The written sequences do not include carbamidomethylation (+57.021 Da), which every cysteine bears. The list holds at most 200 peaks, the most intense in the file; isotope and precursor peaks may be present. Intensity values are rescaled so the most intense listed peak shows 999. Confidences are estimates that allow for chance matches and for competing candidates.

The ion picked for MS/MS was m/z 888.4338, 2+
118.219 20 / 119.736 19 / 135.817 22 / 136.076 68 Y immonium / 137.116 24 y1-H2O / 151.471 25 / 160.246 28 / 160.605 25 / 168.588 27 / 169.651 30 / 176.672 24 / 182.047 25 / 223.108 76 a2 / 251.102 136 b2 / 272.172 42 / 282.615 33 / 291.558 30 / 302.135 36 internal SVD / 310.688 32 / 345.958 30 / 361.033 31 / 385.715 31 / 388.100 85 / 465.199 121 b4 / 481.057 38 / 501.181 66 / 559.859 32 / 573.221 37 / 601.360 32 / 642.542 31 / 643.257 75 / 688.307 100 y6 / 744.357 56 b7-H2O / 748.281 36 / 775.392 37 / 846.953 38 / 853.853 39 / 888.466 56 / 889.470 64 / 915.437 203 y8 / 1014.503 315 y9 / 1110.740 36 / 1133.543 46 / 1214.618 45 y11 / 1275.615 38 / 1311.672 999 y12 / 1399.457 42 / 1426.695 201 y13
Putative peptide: YSVDPSIVNISDEMAK[Label:13C(6)15N(2)] (0.90)
Formula: C70[13C]6H122N16[15N]2O28S | Explained intensity: 65% | Measured neutral mass: 1774.853 Da | Residues whose order the peaks leave open: Y1-S2, S6-I7, N9-I10, S11-K16

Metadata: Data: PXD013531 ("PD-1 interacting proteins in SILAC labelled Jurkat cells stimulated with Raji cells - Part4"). This sample is of Homo sapiens origin. Jurkat-PD-1-OST cells mixed with SILAC heavy (Lys8/Arg10) Raji cells plus SEE, lysed in n-dodecyl-β-maltoside, Strep-Tactin affinity purification, trypsin digestion; Orbitrap Fusion Lumos HCD data-dependent acquisition. The peptides result from digestion with trypsin. The instrument was Orbitrap Fusion Lumos. Charge deconvolution was applied to those fragments whose charge was readable.